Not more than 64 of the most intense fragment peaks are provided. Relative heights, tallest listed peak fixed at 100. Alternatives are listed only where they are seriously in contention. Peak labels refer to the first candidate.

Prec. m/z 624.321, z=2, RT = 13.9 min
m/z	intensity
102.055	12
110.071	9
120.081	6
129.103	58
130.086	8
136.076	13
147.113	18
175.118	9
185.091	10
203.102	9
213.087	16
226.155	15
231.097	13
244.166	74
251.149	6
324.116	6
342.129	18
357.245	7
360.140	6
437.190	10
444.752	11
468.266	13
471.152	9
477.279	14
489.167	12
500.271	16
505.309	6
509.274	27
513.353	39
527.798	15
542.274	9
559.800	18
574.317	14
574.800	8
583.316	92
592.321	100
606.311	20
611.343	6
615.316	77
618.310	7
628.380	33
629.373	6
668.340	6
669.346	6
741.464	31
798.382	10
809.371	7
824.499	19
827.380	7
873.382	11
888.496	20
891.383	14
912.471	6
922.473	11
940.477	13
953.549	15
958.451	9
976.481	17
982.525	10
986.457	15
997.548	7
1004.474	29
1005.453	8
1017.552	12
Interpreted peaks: 147.113 [y1+ +K], 244.166 [y2+ +P], 357.245 [y3+ +L], 513.353 [y4+ +R], 628.380 [y5+ +D], 741.464 [y6+ +I], 888.496 [y7+ +M[+15.9949]], 444.752 [y7++], 1017.552 [y8+ +E], 509.274 [y8++], 559.800 [y9++ +T], 231.097 [b2+ +ET], 360.140 [b3+ +E], 891.383 [b7+], 1004.474 [b8+ +L], 129.103 [y1-H2O+], 130.086 [y1-NH3+], 226.155 [y2-H2O+], 611.343 [y5-NH3+], 824.499 [y7-CH4SO+], 953.549 [y8-CH4SO+], 500.271 [y8-H2O++], 527.798 [y9-CH4SO++], 213.087 [b2-H2O+], 342.129 [b3-H2O+], 489.167 [b4-H2O+], 873.382 [b7-H2O+], 437.190 [b7-H2O++], 940.477 [b8-CH4SO+], 986.457 [b8-H2O+], 102.055 [a1+], 203.102 [a2+], 976.481 [a8+], 592.321 [p-CH4SO++], 615.316 [p-H2O++]
Potential peptides: {"ETEM[+15.9949]IDRLPK": "99%"}
PTMs: oxidation on M4
Molecular formula: C52H90N14O19S
Calculated mass: 1246.6227 Da
Bond coverage: 9 of 9
Protein: Threonine synthase (thrC, Q6M0Y3)
Position in protein: 250-259
Protein's organism: Methanococcus maripaludis
Measured neutral mass: 1246.627 Da
Order not shown by the fragments: none

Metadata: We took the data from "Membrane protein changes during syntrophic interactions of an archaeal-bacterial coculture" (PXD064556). The study's record names Nitratidesulfovibrio vulgaris str. Hildenborough and Methanococcus maripaludis S2. Sample conditions: treatment: monoculture; material: whole cells; medium: CCMA medium, anaerobic, 37 °C; time: stationary phase. Cleaved with trypsin. The instrument was Orbitrap Exploris 480, and the fragmentation method was HCD.